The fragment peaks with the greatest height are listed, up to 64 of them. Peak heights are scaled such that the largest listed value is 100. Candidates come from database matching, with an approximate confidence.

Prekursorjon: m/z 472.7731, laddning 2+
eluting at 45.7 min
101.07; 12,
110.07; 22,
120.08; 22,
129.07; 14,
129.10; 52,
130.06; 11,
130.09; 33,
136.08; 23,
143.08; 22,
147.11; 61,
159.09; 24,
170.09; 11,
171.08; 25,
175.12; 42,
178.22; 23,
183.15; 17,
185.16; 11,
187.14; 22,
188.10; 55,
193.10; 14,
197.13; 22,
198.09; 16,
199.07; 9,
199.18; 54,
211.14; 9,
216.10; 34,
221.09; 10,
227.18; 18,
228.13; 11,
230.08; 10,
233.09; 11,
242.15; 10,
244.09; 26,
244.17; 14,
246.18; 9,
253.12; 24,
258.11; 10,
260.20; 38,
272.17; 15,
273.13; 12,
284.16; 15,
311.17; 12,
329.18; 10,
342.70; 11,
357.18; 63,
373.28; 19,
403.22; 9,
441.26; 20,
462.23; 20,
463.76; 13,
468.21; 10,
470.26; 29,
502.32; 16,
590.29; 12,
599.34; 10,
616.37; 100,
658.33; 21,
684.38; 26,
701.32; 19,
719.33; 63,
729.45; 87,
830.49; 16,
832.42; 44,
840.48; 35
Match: NTINEIIK - 0.99
PTMs: none
Explained intensity: 42%
Bond coverage: 6 of 7
From protein: Lysophosphatidylcholine acyltransferase 2 (LPCAT2, Q7L5N7)
Residues: 197-204
Taxon: Homo sapiens
Residues the ladder does not order: N1-T2
Identified fragments: 147.11: y1 +K, 260.20: y2 +I, 373.28: y3 +I, 502.32: y4 +E, 616.37: y5 +N, 729.45: y6 +I, 216.10: b2 +NT, 329.18: b3 +I, 129.10: y1-H2O, 130.09: y1-NH3, 599.34: y5-NH3, 198.09: b2-H2O, 199.07: b2-NH3, 311.17: b3-H2O, 188.10: a2, 463.76: precursor-H2O^2, 357.18: internal INE, 470.26: internal INEI

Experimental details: The sample originates from Homo sapiens. Sample details: material: retinal pigment epithelium, organelle-enriched fraction; clinical group: early AMD (Minnesota Grading System stage 2). The protein sample was treated with trypsin for digestion. The mass spectrometer was Orbitrap Fusion Lumos.